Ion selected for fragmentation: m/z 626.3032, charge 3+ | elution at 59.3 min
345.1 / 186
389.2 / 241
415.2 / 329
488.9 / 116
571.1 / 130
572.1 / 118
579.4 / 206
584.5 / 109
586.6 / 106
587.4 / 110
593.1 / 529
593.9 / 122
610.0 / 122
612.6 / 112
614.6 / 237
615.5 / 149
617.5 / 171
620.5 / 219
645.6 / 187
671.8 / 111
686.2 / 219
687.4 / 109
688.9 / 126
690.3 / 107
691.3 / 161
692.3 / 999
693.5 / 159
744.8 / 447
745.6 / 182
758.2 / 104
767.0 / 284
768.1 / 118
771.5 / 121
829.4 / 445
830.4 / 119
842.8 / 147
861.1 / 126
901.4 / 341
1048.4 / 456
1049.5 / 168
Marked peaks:
y3 +LTR: 389.2
y6 +GMD: 692.3
y7 +H: 829.4
y7++: 415.2
y8++ +F: 488.9
y12++: 767.0
b1 +(tmt)-N(deam): 345.1
b5: 901.4
b6 +F: 1048.4
b7++ +H: 593.1
b10++ +GMD: 744.8
y10-H2O++: 587.4
b12-H2O++: 842.8
prec-H2O+++: 620.5
y6 13C: 693.5
y7 13C: 830.4
b6 13C: 1049.5
Best hit: (tmt)-N(deam)C(nem)LTNFHGMDLTR [leaning]; else (tmt)-NC(nem)LTN(deam)FHGMDLTR [doubtful]
The fragments leave the site open.

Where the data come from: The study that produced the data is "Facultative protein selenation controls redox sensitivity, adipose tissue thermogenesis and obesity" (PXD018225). Source species: Mus musculus. Protein cleavage by trypsin. Recorded with CID fragmentation (instrument: LTQ Orbitrap Velos). The fragment scans are low resolution (about ±0.5 m/z).